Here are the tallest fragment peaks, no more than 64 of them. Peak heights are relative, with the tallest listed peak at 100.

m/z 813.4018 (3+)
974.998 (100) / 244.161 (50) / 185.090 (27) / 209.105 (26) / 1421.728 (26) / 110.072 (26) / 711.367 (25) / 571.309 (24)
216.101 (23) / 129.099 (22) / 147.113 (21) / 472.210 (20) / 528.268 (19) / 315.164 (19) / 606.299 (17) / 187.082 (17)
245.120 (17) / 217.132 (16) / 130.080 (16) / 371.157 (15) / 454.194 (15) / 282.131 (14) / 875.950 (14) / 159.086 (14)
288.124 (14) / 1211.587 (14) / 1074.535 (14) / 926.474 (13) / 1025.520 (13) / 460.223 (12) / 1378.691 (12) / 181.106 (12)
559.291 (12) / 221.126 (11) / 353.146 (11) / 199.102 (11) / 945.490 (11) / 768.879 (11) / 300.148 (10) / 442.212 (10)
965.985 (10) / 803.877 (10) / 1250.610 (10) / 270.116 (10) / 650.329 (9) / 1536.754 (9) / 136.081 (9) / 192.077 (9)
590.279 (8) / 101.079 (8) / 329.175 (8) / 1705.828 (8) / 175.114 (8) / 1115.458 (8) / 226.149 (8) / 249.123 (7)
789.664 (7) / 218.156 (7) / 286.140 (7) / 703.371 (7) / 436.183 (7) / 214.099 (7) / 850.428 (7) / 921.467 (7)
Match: ADTTTPTTIDPIHESSSLPTEPK (near certain)
Calculated mass: 2437.1860 Da
Error: -1.0 ppm
Intensity explained: 39%
Bond coverage: 11 of 22
Protein: Bromodomain containing 4 (BRD4, A0A8V0XER3)
Residues: 308-330
Observed mass: 2437.184 Da
Residues whose order the peaks leave open: A1-T4, T8-I9, P11-I12, S15-L18, P19-P22
Ion assignments:
974.998 (100) "y18^2" / 244.161 (50) "?" / 185.090 (27) "?" / 209.105 (26) "?" / 1421.728 (26) "y13" / 110.072 (26) "imm H" / 711.367 (25) "y13^2" / 571.309 (24) "y5"
216.101 (23) "?" / 129.099 (22) "?" / 147.113 (21) "y1" / 472.210 (20) "?" / 528.268 (19) "PTTID internal" / 315.164 (19) "?" / 606.299 (17) "y11^2" / 187.082 (17) "?"
245.120 (17) "?" / 217.132 (16) "?" / 130.080 (16) "?" / 371.157 (15) "b4-H2O" / 454.194 (15) "?" / 282.131 (14) "?" / 875.950 (14) "y16^2" / 159.086 (14) "?"
288.124 (14) "?" / 1211.587 (14) "y11" / 1074.535 (14) "y10" / 926.474 (13) "y17^2" / 1025.520 (13) "y19^2" / 460.223 (12) "?" / 1378.691 (12) "?" / 181.106 (12) "?"
559.291 (12) "?" / 221.126 (11) "?" / 353.146 (11) "?" / 199.102 (11) "?" / 945.490 (11) "y9" / 768.879 (11) "y14^2" / 300.148 (10) "?" / 442.212 (10) "?"
965.985 (10) "y18-H2O^2" / 803.877 (10) "?" / 1250.610 (10) "?" / 270.116 (10) "?" / 650.329 (9) "?" / 1536.754 (9) "y14" / 136.081 (9) "?" / 192.077 (9) "?"
590.279 (8) "?" / 101.079 (8) "?" / 329.175 (8) "?" / 1705.828 (8) "?" / 175.114 (8) "?" / 1115.458 (8) "?" / 226.149 (8) "?" / 249.123 (7) "?"
789.664 (7) "?" / 218.156 (7) "?" / 286.140 (7) "?" / 703.371 (7) "?" / 436.183 (7) "?" / 214.099 (7) "?" / 850.428 (7) "?" / 921.467 (7) "?"

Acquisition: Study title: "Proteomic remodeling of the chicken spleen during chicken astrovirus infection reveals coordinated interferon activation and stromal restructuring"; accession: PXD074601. The material is from Gallus gallus. The sample was digested using trypsin. The instrument was Q Exactive.